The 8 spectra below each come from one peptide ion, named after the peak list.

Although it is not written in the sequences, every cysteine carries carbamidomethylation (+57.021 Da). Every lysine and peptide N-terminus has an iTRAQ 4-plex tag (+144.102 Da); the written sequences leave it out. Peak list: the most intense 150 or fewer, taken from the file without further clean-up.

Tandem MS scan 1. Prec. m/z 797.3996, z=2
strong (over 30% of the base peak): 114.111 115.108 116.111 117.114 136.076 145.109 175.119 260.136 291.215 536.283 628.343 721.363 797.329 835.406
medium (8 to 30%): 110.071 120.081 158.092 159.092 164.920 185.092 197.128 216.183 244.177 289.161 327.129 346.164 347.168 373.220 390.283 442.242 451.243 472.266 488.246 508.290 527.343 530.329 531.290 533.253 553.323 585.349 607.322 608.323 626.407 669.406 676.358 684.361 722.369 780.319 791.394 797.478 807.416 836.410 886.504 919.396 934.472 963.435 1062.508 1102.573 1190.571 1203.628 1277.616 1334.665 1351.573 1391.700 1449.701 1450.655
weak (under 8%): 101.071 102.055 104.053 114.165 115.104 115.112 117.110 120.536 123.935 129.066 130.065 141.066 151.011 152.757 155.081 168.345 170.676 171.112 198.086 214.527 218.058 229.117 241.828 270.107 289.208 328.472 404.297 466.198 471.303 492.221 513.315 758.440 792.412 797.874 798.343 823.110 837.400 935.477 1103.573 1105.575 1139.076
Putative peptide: DMTSEQLDEILR
Conf.: very strong, 99%
Lower-ranked matches: none
Modified residues: only the fixed ones
Molecular formula: C63[13C]3H112N17[15N]O25S
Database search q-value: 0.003
Species: Mus musculus
Residues the ladder does not order: S4-E5, L7-D8, E9-L11
Matched peaks: 101.071 [imm. Q], 102.055 [imm. E], 104.053 [imm. M], 114.111 [tag reporter], 115.104 [tag reporter], 115.108 [tag reporter], 115.112 [tag reporter], 116.111 [tag reporter], 117.110 [tag reporter], 117.114 [tag reporter], 145.109 [intact tag], 158.092 [y1-NH3], 175.119 [y1], 260.136 [b1], 492.221 [b3], 530.329 [y4], 758.440 [y6], 886.504 [y7], 1102.573 [y9], 1103.573 [y9 isotope], 1203.628 [y10], 1334.665 [y11]

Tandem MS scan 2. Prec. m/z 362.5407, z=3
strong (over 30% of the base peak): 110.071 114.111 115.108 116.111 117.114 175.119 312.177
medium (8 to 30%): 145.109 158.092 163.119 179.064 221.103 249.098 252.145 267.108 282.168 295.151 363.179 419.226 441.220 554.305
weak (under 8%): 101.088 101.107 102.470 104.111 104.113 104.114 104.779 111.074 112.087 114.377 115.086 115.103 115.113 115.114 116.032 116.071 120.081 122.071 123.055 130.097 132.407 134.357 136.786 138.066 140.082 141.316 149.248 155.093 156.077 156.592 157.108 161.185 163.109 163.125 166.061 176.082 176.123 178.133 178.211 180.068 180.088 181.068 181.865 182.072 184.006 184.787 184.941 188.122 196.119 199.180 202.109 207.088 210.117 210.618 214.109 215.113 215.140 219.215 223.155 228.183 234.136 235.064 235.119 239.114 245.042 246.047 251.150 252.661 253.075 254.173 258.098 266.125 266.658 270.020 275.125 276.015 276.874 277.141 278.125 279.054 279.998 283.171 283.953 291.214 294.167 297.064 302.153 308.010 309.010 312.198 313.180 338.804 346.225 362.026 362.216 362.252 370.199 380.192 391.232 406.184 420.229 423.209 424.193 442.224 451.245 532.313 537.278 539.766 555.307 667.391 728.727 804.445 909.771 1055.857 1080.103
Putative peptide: HHLIEHR
Conf.: strong, 95%
Lower-ranked matches: none
Modified residues: only the fixed ones
Molecular formula: C45[13C]3H76N17[15N]O11
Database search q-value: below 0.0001
Residues the ladder does not order: none
Matched peaks: 110.071 [imm. H], 111.074 [imm. H isotope], 112.087 [imm. R-NH3], 114.111 [tag reporter], 115.103 [tag reporter], 115.108 [tag reporter], 115.113 [tag reporter], 115.114 [tag reporter], 116.111 [tag reporter], 117.114 [tag reporter], 145.109 [intact tag], 156.592 [y2 2+], 157.108 [y1-H2O], 158.092 [y1-NH3], 175.119 [y1], 176.123 [y1 isotope], 210.117 [b2 2+], 210.618 [b2 2+ isotope], 223.155 [int(HL-CO)], 239.114 [int(EH-CO)], 249.098 [int(EH-H2O)], 251.150 [int(HL)], 254.173 [a1], 266.658 [b3 2+], 267.108 [int(EH)], 282.168 [b1], 283.171 [b1 isotope], 294.167 [y2-H2O], 295.151 [y2-NH3], 312.177 [y2], 313.180 [y2 isotope], 380.192 [int(IEH)], 391.232 [a2], 419.226 [b2], 420.229 [b2 isotope], 423.209 [y3-H2O], 424.193 [y3-NH3], 441.220 [y3], 442.224 [y3 isotope], 532.313 [b3], 537.278 [y4-NH3], 554.305 [y4], 555.307 [y4 isotope], 667.391 [y5], 804.445 [y6]

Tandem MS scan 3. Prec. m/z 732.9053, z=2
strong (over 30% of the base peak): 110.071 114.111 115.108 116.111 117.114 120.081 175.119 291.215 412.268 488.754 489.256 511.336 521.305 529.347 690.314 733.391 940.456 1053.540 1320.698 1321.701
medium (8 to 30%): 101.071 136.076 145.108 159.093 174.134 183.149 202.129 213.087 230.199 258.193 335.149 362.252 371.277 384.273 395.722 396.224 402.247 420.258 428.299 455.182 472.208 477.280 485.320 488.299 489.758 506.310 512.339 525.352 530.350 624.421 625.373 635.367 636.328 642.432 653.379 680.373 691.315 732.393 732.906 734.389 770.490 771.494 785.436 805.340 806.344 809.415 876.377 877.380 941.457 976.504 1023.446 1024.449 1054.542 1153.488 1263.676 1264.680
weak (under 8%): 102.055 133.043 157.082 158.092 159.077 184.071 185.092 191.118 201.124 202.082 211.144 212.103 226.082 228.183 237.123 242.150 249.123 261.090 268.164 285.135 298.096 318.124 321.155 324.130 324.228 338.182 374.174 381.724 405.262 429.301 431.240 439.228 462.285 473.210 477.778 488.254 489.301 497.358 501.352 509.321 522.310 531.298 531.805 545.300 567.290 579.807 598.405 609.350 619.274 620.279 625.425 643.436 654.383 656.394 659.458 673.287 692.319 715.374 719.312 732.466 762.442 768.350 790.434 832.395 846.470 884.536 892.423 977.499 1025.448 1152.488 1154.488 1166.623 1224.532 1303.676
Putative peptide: GPILMELQTYR
Conf.: very strong, 99%
Lower-ranked matches: none
Modified residues: only the fixed ones
Molecular formula: C63[13C]3H109N16[15N]O18S
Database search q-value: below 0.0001
Species: Mus musculus
Residues the ladder does not order: none
Matched peaks: 101.071 [imm. Q], 102.055 [imm. E], 114.111 [tag reporter], 115.108 [tag reporter], 116.111 [tag reporter], 117.114 [tag reporter], 136.076 [imm. Y], 145.108 [intact tag], 158.092 [y1-NH3], 174.134 [a1], 175.119 [y1], 202.129 [b1], 321.155 [y2-NH3], 324.228 [int(PIL)], 338.182 [y2], 374.174 [int(LME)], 384.273 [a3], 412.268 [b3], 439.228 [y3], 497.358 [a4], 525.352 [b4], 567.290 [y4], 656.394 [b5], 680.373 [y5], 732.906 [p 2+], 785.436 [b6], 809.415 [y6], 940.456 [y7], 941.457 [y7 isotope], 1053.540 [y8], 1054.542 [y8 isotope], 1166.623 [y9], 1263.676 [y10], 1264.680 [y10 isotope]

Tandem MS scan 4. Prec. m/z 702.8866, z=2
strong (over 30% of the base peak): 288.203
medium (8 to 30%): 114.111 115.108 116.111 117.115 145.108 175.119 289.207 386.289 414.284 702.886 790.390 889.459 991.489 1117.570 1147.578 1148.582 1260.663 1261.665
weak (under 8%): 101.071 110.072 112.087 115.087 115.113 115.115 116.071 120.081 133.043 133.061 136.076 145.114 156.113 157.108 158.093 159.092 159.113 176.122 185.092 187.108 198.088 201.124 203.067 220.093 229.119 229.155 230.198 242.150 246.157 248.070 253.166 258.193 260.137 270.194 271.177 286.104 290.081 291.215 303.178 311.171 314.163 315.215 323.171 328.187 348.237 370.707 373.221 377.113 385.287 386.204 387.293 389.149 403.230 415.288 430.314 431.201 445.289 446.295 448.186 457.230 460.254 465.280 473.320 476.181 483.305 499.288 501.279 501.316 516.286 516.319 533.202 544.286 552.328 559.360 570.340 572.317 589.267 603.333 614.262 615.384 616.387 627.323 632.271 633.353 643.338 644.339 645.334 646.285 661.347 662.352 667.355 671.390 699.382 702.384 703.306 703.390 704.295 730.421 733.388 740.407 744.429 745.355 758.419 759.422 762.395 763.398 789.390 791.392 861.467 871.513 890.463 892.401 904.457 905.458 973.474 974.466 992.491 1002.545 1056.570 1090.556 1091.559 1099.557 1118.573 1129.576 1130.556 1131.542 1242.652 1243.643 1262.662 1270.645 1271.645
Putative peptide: LGVSCEVIDLR
Conf.: very strong, 99%
Lower-ranked matches: none
Modified residues: only the fixed ones
Molecular formula: C57[13C]3H105N16[15N]O19S
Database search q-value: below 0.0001
Species: Mus musculus
Residues the ladder does not order: none
Matched peaks: 112.087 [imm. R-NH3], 114.111 [tag reporter], 115.108 [tag reporter], 115.113 [tag reporter], 115.115 [tag reporter], 116.111 [tag reporter], 117.115 [tag reporter], 133.043 [imm. C(cam)], 145.108 [intact tag], 157.108 [y1-H2O], 158.093 [y1-NH3], 159.113 [int(VS-CO)], 175.119 [y1], 176.122 [y1 isotope], 187.108 [int(VS)], 201.124 [int(EV-CO)], 229.119 [int(EV)], 230.198 [a1], 248.070 [int(SC)], 258.193 [b1], 270.194 [y2-H2O], 271.177 [y2-NH3], 288.203 [y2], 289.207 [y2 isotope], 290.081 [int(CE)], 315.215 [b2], 328.187 [int(VID)], 377.113 [int(SCE)], 386.204 [y3-NH3], 386.289 [a3], 387.293 [a3 isotope], 389.149 [int(CEV)], 403.230 [y3], 414.284 [b3], 415.288 [b3 isotope], 457.230 [int(EVID)], 473.320 [a4], 476.181 [int(VSCE)], 483.305 [b4-H2O], 499.288 [y4-NH3], 501.316 [b4], 516.319 [y4], 615.384 [y5], 616.387 [y5 isotope], 633.353 [a5], 643.338 [b5-H2O], 644.339 [b5-H2O isotope], 661.347 [b5], 662.352 [b5 isotope], 702.886 [p 2+], 703.390 [p 2+ isotope], 744.429 [y6], 762.395 [a6], 763.398 [a6 isotope], 790.390 [b6], 791.392 [b6 isotope], 861.467 [a7], 889.459 [b7], 890.463 [b7 isotope], 904.457 [y7], 905.458 [y7 isotope], 973.474 [y8-H2O], 991.489 [y8], 992.491 [y8 isotope], 1002.545 [b8], 1090.556 [y9], 1091.559 [y9 isotope], 1099.557 [b9-H2O], 1117.570 [b9], 1118.573 [b9 isotope], 1129.576 [y10-H2O], 1130.556 [y10-NH3], 1147.578 [y10], 1148.582 [y10 isotope]

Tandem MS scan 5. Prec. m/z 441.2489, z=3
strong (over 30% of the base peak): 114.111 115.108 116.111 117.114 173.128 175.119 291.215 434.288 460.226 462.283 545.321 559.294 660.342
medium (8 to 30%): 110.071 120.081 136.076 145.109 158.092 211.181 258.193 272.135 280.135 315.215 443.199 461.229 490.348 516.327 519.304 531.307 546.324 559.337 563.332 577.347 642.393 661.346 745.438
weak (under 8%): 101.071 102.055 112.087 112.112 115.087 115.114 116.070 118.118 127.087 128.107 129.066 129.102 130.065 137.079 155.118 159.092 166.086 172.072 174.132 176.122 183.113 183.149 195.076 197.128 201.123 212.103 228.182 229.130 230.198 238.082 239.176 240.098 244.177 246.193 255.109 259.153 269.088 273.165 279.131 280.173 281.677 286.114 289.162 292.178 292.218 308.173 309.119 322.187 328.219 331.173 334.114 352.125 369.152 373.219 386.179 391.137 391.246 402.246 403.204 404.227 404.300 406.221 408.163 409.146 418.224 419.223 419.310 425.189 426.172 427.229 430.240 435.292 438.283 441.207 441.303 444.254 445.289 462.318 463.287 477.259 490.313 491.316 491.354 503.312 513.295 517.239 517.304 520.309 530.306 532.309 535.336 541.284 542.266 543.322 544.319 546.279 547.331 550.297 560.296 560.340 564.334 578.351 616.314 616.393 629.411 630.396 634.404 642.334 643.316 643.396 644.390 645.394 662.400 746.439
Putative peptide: LGFTVTVGNNR
Conf.: very strong, 99%
Lower-ranked matches: none
Modified residues: only the fixed ones
Molecular formula: C55[13C]3H96N17[15N]O17
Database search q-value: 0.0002
Species: Mus musculus
Residues the ladder does not order: none
Matched peaks: 112.087 [imm. R-NH3], 114.111 [tag reporter], 115.108 [tag reporter], 115.114 [tag reporter], 116.111 [tag reporter], 117.114 [tag reporter], 118.118 [tag reporter isotope], 120.081 [imm. F], 145.109 [intact tag], 158.092 [y1-NH3], 172.072 [int(GN)], 173.128 [int(TV-CO)], 174.132 [int(TV-CO) isotope], 175.119 [y1], 176.122 [y1 isotope], 183.113 [int(TV-H2O)], 201.123 [int(TV)], 230.198 [a1], 258.193 [b1], 272.135 [y2-NH3], 286.114 [int(GNN)], 289.162 [y2], 315.215 [b2], 386.179 [y3-NH3], 403.204 [y3], 434.288 [a3], 435.292 [a3 isotope], 443.199 [y4-NH3], 460.226 [y4], 461.229 [y4 isotope], 462.283 [b3], 463.287 [b3 isotope], 535.336 [a4], 542.266 [y5-NH3], 545.321 [b4-H2O], 546.324 [b4-H2O isotope], 547.331 [b4-H2O 2nd isotope], 559.294 [y5], 560.296 [y5 isotope], 563.332 [b4], 564.334 [b4 isotope], 634.404 [a5], 642.334 [y6-H2O], 643.316 [y6-NH3], 644.390 [b5-H2O], 645.394 [b5-H2O isotope], 660.342 [y6], 661.346 [y6 isotope], 662.400 [b5], 745.438 [b6-H2O], 746.439 [b6-H2O isotope]

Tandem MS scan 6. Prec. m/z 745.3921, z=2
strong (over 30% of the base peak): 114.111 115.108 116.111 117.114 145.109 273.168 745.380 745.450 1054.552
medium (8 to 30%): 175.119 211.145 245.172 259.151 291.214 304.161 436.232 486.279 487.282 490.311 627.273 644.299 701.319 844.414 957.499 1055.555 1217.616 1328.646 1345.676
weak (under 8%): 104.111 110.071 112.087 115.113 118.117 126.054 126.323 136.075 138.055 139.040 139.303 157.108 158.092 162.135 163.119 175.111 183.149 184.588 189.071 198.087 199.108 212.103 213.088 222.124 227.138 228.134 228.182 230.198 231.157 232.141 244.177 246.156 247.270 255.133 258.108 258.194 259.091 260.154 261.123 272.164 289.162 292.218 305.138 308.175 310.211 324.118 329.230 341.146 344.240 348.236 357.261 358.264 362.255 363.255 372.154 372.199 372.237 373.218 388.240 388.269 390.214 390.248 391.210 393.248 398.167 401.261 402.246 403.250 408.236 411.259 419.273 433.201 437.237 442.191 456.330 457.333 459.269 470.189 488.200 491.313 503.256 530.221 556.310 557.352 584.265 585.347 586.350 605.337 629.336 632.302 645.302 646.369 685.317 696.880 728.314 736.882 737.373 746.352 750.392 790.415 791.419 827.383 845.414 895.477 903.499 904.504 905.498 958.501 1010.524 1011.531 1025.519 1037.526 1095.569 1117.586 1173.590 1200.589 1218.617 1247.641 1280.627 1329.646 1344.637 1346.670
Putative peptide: QYPLVTPNEER
Conf.: very strong, 99%
Lower-ranked matches: none
Modified residues: only the fixed ones
Molecular formula: C63[13C]3H104N17[15N]O21
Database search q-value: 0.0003
Species: Mus musculus
Residues the ladder does not order: V5-T6, P7-N8
Matched peaks: 112.087 [imm. R-NH3], 114.111 [tag reporter], 115.108 [tag reporter], 115.113 [tag reporter], 116.111 [tag reporter], 117.114 [tag reporter], 118.117 [tag reporter isotope], 136.075 [imm. Y], 145.109 [intact tag], 157.108 [y1-H2O], 158.092 [y1-NH3], 175.119 [y1], 183.149 [int(PL-CO)], 199.108 [int(TP)], 211.145 [int(PL)], 212.103 [int(PN)], 245.172 [a1], 259.091 [int(EE)], 261.123 [int(YP)], 273.168 [b1], 304.161 [y2], 310.211 [int(PLV)], 341.146 [int(PNE)], 408.236 [a2], 411.259 [int(PLVT)], 433.201 [y3], 436.232 [b2], 437.237 [b2 isotope], 442.191 [int(TPNE)], 470.189 [int(PNEE)], 530.221 [y4-NH3], 627.273 [y5-NH3], 629.336 [b4-NH3], 644.299 [y5], 645.302 [y5 isotope], 646.369 [b4], 728.314 [y6-NH3], 736.882 [p-NH3 2+], 827.383 [y7-NH3], 844.414 [y7], 845.414 [y7 isotope], 957.499 [y8], 958.501 [y8 isotope], 1037.526 [y9-NH3], 1054.552 [y9], 1055.555 [y9 isotope], 1200.589 [y10-NH3], 1217.616 [y10], 1218.617 [y10 isotope]

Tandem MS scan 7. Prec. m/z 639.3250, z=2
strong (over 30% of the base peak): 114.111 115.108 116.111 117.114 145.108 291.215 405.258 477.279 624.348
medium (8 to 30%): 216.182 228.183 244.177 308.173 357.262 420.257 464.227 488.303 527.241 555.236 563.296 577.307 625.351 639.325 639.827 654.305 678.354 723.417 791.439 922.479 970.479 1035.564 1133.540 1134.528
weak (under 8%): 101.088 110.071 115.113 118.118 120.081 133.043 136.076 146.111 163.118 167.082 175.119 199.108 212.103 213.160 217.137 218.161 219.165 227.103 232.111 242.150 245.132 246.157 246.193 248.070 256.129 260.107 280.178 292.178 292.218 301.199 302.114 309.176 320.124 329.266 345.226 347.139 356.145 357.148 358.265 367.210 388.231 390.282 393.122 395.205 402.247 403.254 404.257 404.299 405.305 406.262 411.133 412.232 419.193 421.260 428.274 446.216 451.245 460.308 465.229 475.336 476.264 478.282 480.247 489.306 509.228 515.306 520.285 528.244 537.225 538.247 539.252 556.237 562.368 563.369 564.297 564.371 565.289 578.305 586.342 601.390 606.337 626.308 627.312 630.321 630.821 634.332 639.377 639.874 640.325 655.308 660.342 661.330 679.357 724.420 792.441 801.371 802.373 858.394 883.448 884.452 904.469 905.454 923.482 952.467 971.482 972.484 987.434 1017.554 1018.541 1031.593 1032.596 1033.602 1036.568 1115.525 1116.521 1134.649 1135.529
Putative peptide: YSCVFGEK
Conf.: very strong, 99%
Lower-ranked matches: none
Modified residues: only the fixed ones
Molecular formula: C52[13C]6H88N12[15N]2O16S
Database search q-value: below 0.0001
Species: Mus musculus
Residues the ladder does not order: none
Matched peaks: 114.111 [tag reporter], 115.108 [tag reporter], 115.113 [tag reporter], 116.111 [tag reporter], 117.114 [tag reporter], 118.118 [tag reporter isotope], 120.081 [imm. F], 133.043 [imm. C(cam)], 136.076 [imm. Y], 145.108 [intact tag], 146.111 [intact tag isotope], 280.178 [a1], 291.215 [y1], 292.218 [y1 isotope], 308.173 [b1], 309.176 [b1 isotope], 347.139 [int(SCV)], 367.210 [a2], 395.205 [b2], 402.247 [y2-H2O], 403.254 [y2-H2O isotope], 420.257 [y2], 421.260 [y2 isotope], 477.279 [y3], 478.282 [y3 isotope], 527.241 [a3], 528.244 [a3 isotope], 537.225 [b3-H2O], 555.236 [b3], 556.237 [b3 isotope], 606.337 [y4-H2O], 624.348 [y4], 625.351 [y4 isotope], 626.308 [a4], 627.312 [a4 isotope], 630.321 [p-H2O 2+], 630.821 [p-H2O 2+ isotope], 639.325 [p 2+], 639.827 [p 2+ isotope], 640.325 [p 2+ 2nd isotope], 654.305 [b4], 655.308 [b4 isotope], 723.417 [y5], 724.420 [y5 isotope], 801.371 [b5], 802.373 [b5 isotope], 858.394 [b6], 883.448 [y6], 884.452 [y6 isotope], 952.467 [y7-H2O], 970.479 [y7], 971.482 [y7 isotope], 972.484 [y7 2nd isotope], 987.434 [b7]

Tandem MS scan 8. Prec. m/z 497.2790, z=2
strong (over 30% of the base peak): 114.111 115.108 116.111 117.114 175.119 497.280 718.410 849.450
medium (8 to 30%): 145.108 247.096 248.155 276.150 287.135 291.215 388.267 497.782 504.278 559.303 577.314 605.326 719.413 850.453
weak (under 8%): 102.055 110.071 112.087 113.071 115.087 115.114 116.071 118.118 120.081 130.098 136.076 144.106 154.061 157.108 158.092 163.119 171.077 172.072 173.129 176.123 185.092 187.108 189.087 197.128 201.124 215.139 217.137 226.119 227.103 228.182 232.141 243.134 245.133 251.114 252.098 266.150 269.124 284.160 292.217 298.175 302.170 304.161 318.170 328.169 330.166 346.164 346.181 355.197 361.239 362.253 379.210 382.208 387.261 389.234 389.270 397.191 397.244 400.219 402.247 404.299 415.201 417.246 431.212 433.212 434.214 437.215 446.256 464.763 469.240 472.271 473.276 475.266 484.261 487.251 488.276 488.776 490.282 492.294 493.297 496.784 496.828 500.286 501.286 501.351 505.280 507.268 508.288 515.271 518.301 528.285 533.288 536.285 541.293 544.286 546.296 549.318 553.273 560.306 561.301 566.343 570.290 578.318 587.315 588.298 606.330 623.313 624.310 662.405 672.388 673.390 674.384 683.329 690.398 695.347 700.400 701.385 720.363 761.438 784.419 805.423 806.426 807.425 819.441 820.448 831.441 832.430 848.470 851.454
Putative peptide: MLTSLER
Conf.: very strong, 99%
Lower-ranked matches: none
Modified residues: only the fixed ones
Molecular formula: C39[13C]3H76N11[15N]O13S
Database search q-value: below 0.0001
Species: Mus musculus
Residues the ladder does not order: none
Matched peaks: 102.055 [imm. E], 112.087 [imm. R-NH3], 114.111 [tag reporter], 115.108 [tag reporter], 115.114 [tag reporter], 116.111 [tag reporter], 117.114 [tag reporter], 118.118 [tag reporter isotope], 145.108 [intact tag], 157.108 [y1-H2O], 158.092 [y1-NH3], 171.077 [int(TS-H2O)], 173.129 [int(SL-CO)], 175.119 [y1], 176.123 [y1 isotope], 189.087 [int(TS)], 197.128 [int(LT-H2O)], 201.124 [int(SL)], 215.139 [int(LT)], 243.134 [int(LE)], 248.155 [a1], 276.150 [b1], 284.160 [int(LTS-H2O)], 287.135 [y2-NH3], 302.170 [int(LTS)], 304.161 [y2], 330.166 [int(SLE)], 361.239 [a2], 389.234 [b2], 400.219 [y3-NH3], 417.246 [y3], 431.212 [int(TSLE)], 472.271 [b3-H2O], 473.276 [b3-H2O isotope], 487.251 [y4-NH3], 488.276 [p-H2O 2+], 488.776 [p-H2O 2+ isotope], 490.282 [b3], 497.280 [p 2+], 497.782 [p 2+ isotope], 504.278 [y4], 505.280 [y4 isotope], 549.318 [a4], 559.303 [b4-H2O], 560.306 [b4-H2O isotope], 577.314 [b4], 578.318 [b4 isotope], 587.315 [y5-H2O], 588.298 [y5-NH3], 605.326 [y5], 606.330 [y5 isotope], 662.405 [a5], 672.388 [b5-H2O], 673.390 [b5-H2O isotope], 690.398 [b5], 700.400 [y6-H2O], 701.385 [y6-NH3], 718.410 [y6], 719.413 [y6 isotope], 819.441 [b6], 820.448 [b6 isotope]

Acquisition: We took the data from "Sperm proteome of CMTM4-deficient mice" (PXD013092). Origin (species): Mus musculus. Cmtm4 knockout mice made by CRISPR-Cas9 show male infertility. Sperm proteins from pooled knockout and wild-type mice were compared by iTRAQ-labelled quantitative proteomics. Sample conditions: material: sperm; itraq mix: Cmtm4 knockout and wild type. The proteins had been digested by trypsin. Mass spectrometer: Q Exactive.